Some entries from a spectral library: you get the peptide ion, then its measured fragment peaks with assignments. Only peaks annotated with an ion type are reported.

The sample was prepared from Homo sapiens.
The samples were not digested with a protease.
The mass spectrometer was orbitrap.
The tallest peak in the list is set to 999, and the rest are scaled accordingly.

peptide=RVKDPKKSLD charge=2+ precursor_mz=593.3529
86.0965 15 imm. L/I
173.1289 60 int(SL-CO)
201.1239 63 int(SL)
226.1553 125 int(PK)
354.2513 97 int(PKK)
384.2734 35 b3
441.2842 20 int(PKKS)
462.2574 134 y4
481.2877 40 b4-H2O
482.2739 66 b4-NH3
499.2999 999 b4
554.3679 72 int(PKKSL)
669.3928 25 y6-H2O
687.4045 344 y6
724.4481 195 b6
852.5442 150 b7
939.5728 66 b8
1024.6642 29 a9
1034.6501 43 b9-H2O
1052.6583 189 b9
1185.6978 776 precursor
Chance of being right: 99%

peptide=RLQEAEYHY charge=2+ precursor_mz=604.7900
86.0970 13 imm. L/I
102.0557 33 imm. E
110.0717 999 imm. H
136.0761 236 imm. Y
182.0821 14 y1
301.1304 95 y2-H2O
319.1408 215 y2
482.2019 26 y3
527.2928 24 b4
598.3329 50 b5
699.3745 65 a6
710.3482 45 b6-NH3
727.3765 527 b6
862.4467 221 a7
873.4177 13 b7-NH3
890.4369 716 b7
999.5008 22 a8
1027.4963 25 b8
1208.5680 221 precursor
Chance of being right: 99%

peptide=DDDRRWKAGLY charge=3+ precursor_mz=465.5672
136.0758 611 imm. Y
182.0815 622 y1
231.0619 32 b2
295.1658 22 y2
350.5398 20 y8^3
388.8793 19 y9^3
525.3068 16 y8^2
542.2507 15 b9-NH3^2
972.4656 26 b7
1100.5229 180 b9
1185.6116 999 a10
1213.6074 278 b10
1394.6832 327 precursor
Chance of being right: 99%

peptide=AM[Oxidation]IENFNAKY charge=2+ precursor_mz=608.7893
84.0814 462 imm. K-NH3
86.0971 418 imm. L/I
87.0561 64 imm. N
120.0814 158 imm. F
136.0760 474 imm. Y
155.0817 190 b2-CH4SO
182.0814 151 y1
219.0806 999 b2
310.1774 281 y2
332.1644 98 b3
357.1754 77 int(IEN)
381.2149 83 y3
447.1994 107 int(NFNA)
495.2585 139 y4
642.3224 118 y5
756.3707 194 y6
843.3987 65 b8-CH4SO
867.4017 100 y7-H2O
885.4113 348 y7
998.4917 577 y8
Chance of being right: 99%